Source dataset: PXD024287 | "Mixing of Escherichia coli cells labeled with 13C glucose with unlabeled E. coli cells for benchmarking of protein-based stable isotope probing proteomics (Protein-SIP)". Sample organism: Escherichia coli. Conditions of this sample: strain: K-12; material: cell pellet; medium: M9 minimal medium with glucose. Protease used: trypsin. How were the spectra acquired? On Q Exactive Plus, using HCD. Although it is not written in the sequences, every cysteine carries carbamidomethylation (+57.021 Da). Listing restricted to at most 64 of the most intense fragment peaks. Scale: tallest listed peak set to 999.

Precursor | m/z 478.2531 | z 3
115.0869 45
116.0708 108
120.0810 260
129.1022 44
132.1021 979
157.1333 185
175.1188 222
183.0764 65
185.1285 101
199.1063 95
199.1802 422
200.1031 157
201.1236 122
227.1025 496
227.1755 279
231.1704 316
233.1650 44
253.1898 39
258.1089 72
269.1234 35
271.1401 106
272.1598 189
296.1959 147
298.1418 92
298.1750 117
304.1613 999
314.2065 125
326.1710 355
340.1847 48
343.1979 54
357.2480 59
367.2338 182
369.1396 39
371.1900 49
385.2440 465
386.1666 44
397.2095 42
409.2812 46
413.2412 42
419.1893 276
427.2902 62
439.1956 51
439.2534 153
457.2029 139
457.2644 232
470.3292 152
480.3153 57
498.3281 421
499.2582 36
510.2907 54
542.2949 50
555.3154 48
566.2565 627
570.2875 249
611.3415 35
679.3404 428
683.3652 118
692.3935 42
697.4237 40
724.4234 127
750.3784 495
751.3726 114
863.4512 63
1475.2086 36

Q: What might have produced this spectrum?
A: AQAADILALFDER - high

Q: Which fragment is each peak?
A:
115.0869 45 unknown
116.0708 108 unknown
120.0810 260 imm(F)
129.1022 44 unknown
132.1021 979 unknown
157.1333 185 unknown
175.1188 222 y1
183.0764 65 b2-NH3
185.1285 101 unknown
199.1063 95 unknown
199.1802 422 unknown
200.1031 157 b2
201.1236 122 unknown
227.1025 496 unknown
227.1755 279 unknown
231.1704 316 unknown
233.1650 44 unknown
253.1898 39 unknown
258.1089 72 internal AAD
269.1234 35 unknown
271.1401 106 b3
272.1598 189 unknown
296.1959 147 unknown
298.1418 92 unknown
298.1750 117 unknown
304.1613 999 y2
314.2065 125 unknown
326.1710 355 unknown
340.1847 48 unknown
343.1979 54 unknown
357.2480 59 unknown
367.2338 182 unknown
369.1396 39 unknown
371.1900 49 internal AADI
385.2440 465 unknown
386.1666 44 internal QAAD
397.2095 42 unknown
409.2812 46 unknown
413.2412 42 internal ADIL
419.1893 276 y3
427.2902 62 unknown
439.1956 51 b5-H2O
439.2534 153 unknown
457.2029 139 b5
457.2644 232 unknown
470.3292 152 unknown
480.3153 57 unknown
498.3281 421 unknown
499.2582 36 unknown
510.2907 54 unknown
542.2949 50 a6
555.3154 48 unknown
566.2565 627 y4
570.2875 249 b6
611.3415 35 unknown
679.3404 428 y5
683.3652 118 b7
692.3935 42 unknown
697.4237 40 unknown
724.4234 127 unknown
750.3784 495 y6
751.3726 114 unknown
863.4512 63 unknown
1475.2086 36 unknown
Likely also present: IISLAPEVL, 2+, precursor 477.80. Ions: y1 132.1021, b2 227.1755, y2 231.1704, b3 314.2065, b4 427.2902, y4 457.2644, b5 498.3281, b7 724.4234